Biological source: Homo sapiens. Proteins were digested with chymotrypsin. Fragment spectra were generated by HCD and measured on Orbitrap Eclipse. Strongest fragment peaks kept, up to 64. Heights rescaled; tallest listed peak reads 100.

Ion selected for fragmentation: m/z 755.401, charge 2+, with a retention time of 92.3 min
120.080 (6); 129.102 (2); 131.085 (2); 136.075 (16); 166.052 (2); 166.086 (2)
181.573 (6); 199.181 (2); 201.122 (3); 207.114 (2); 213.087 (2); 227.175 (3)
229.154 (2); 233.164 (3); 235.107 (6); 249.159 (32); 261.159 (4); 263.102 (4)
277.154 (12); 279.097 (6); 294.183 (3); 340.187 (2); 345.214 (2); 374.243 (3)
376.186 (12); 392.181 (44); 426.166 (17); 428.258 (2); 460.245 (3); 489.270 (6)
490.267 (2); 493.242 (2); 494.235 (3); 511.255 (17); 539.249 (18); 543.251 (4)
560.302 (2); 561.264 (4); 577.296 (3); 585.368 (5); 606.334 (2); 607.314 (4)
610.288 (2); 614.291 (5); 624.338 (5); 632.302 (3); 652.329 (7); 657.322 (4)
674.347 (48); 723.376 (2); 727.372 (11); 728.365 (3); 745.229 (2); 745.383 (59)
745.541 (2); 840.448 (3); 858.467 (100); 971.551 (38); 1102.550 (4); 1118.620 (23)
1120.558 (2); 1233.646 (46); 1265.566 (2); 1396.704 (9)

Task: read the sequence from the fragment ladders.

A neutral mass of 1508.787 Da follows from the precursor at m/z 755.401 with charge 2+.

y fragments, read from the C-terminus, starting with one water and one proton (19.018):
y ion 577.296: +558.278 = an unresolved gap
y ion 674.347: +97.051 = P
y ion 745.383: +71.036 = A
y ion 858.467: +113.084 = L/I
y ion 971.551: +113.084 = L/I
y ion 1118.620: +147.069 = F
y ion 1233.646: +115.026 = D
y ion 1396.704: +163.058 = Y
Remainder from the last y ion to MH+: 113.09 = L/I

Stepping through the b ions from the N-terminus, beginning from a proton (1.007):
b2 277.154: +276.147 = a gap (could be L/I + Y, in either order)
b3 392.181: +115.027 = D
b4 539.249: +147.068 = F
b5 652.329: +113.080 = L/I

Reading, N- to C-terminus: LYDFLLAP(558.278 Da) (unresolved stretches are given as masses). L = Leu or Ile.

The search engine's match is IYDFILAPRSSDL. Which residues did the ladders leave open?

RSSDL accounts for the 558.278 gap (calc. 558.276).
Its calculated mass is 1508.787 Da, and the precursor gives 1508.787.

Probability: 0.99
Assigned peaks: 858.467 y8, 745.383 y7, 674.347 y6, 1233.646 y11, 392.181 b3, 971.551 y9, 249.159 a2, 1118.620 y10, 539.249 b4, 426.166 int YDF, 511.255 a4, 136.075 imm Y, 277.154 b2, 376.186 int DFI, 727.372 y7-H2O, 1396.704 y12, 652.329 b5, 235.107 int DF-CO, 279.097 int YD, 120.080 imm F, 489.270 int DFIL, 624.338 a5, 263.102 int DF, 657.322 y6-NH3, 261.159 int FI, 543.251 int PRSSD, 233.164 int FI-CO, 227.175 int IL, 577.296 y5, 374.243 int FIL, 199.181 int IL-CO